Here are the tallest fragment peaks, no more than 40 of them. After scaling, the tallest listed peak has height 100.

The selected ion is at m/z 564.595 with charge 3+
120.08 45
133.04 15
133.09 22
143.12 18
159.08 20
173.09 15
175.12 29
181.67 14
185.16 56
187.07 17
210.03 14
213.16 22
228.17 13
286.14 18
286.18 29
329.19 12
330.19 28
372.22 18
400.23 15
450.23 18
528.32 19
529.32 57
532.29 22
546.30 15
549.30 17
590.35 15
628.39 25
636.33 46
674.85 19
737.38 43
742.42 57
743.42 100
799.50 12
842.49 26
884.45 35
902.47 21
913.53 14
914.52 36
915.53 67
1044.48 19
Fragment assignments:
- 175.12: y1
- 549.30: y5
- 636.33: y6
- 737.38: y7
- 884.45: y8
- 1044.48: y9
- 159.08: b2
- 286.14: internal DAV
- 120.08: Imm-F
- 133.04: Imm-C(cam)
Best hit: TGGFDAVC[Carbamidomethyl]FTSSSTVR
Posterior probability: 90%
Other candidates: nothing close
Modifications: carbamidomethylation on C8
Formula: C71H110N20O26S
Theoretical neutral mass: 1690.7621 Da
Organism: Mycobacterium tuberculosis
Measured neutral mass: 1690.763 Da
Order not shown by the fragments: T1-G2, G3-V7, S12-V15

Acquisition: The sample is from Mycobacterium tuberculosis H37Rv. Digestion: trypsin. The data come from Orbitrap Eclipse.